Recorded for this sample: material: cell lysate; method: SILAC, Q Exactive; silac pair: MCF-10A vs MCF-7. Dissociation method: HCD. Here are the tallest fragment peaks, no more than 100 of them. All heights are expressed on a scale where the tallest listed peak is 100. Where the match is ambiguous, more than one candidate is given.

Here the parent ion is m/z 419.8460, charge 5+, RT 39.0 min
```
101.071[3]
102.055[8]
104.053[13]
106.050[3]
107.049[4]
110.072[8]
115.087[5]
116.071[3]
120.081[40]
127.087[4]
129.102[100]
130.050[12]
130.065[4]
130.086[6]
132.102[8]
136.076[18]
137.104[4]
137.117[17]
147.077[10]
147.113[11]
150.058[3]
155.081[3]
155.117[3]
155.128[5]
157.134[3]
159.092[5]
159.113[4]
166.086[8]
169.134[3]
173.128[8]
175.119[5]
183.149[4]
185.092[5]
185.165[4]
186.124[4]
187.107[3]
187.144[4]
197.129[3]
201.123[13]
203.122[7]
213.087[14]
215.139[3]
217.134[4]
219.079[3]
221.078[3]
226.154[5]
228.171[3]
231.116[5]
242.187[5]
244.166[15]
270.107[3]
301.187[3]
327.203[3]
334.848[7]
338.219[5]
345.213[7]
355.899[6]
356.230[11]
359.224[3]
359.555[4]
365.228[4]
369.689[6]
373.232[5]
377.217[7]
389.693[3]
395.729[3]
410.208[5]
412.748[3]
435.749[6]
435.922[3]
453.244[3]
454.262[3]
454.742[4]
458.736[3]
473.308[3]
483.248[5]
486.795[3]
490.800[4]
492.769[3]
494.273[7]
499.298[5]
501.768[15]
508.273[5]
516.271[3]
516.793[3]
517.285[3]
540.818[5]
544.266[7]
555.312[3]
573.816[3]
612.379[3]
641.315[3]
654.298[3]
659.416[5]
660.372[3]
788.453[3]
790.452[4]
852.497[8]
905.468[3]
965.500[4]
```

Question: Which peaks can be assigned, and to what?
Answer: y1 = 147.113; y2 = 244.166; y3 = 345.213; y4 = 473.308; y6 = 659.416; y7 = 790.452; y7 2+ = 395.729; y8 = 905.468; y8 2+ = 453.244; y9 2+ = 501.768; y9 3+ = 334.848; b4 = 356.230; b8 2+ = 377.217; b9 = 852.497; b10 2+ = 490.800; b11 3+ = 365.228; b13 3+ = 435.922; y1-H2O = 129.102; y1-NH3 = 130.086; y2-H2O = 226.154; y3-H2O = 327.203; y9-H2O 2+ = 492.769; b4-H2O = 338.219; internal-GPD = 270.107; imm M = 104.053

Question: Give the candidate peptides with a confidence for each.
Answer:
#1 GGKLKGPDVKLPDMSVKTPK | secure

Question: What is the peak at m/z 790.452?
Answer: Ion y7 is the peak at m/z 790.452: the last 7 residues (MSVKTPK), charge 1+.

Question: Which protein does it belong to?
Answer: Neuroblast differentiation-associated protein AHNAK (AHNAK, Q09666), residues 677 to 696.

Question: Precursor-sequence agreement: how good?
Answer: Theoretical m/z 419.8447; mass error +3.1 ppm.

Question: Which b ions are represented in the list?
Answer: b4, b8, b9, b10, b11 and b13.